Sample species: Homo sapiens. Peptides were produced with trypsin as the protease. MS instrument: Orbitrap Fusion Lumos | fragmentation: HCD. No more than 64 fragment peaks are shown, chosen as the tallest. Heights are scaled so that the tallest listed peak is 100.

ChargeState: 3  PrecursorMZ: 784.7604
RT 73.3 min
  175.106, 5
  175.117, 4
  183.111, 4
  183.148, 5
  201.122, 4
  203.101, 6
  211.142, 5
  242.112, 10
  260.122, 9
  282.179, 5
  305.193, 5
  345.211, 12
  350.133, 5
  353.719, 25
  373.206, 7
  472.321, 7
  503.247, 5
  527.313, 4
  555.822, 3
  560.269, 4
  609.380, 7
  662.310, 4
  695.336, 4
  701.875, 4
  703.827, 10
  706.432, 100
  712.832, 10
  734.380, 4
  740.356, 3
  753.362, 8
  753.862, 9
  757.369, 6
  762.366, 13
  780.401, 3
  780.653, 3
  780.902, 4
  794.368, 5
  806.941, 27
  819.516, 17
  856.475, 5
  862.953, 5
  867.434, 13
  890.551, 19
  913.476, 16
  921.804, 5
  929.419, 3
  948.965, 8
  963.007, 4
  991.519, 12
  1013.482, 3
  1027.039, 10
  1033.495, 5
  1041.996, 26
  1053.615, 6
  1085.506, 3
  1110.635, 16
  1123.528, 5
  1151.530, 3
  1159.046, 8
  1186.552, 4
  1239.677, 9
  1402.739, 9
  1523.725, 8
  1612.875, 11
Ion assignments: 183.111 (b2-H2O) | 201.122 (b2) | 282.179 (b3-H2O) | 527.313 (b6) | 862.953 (y16^2) | 913.476 (y17^2) | 963.007 (y18^2) | 991.519 (y19^2) | 1027.039 (y20^2)
Putative peptide: ISVAGVTSSNVGYLAHAIHQVTK (confidence 0.90)
Formula: C104H170N30O32
Monoisotopic mass: 2351.2597 Da
Bond coverage: 6 of 22
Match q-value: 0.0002
Source protein: Aspartate aminotransferase, mitochondrial (GOT2, P00505)
Position in protein: 408-430
Neutral mass: 2351.259 Da
Order not fixed by the main ion series: I1-S2, S8-K23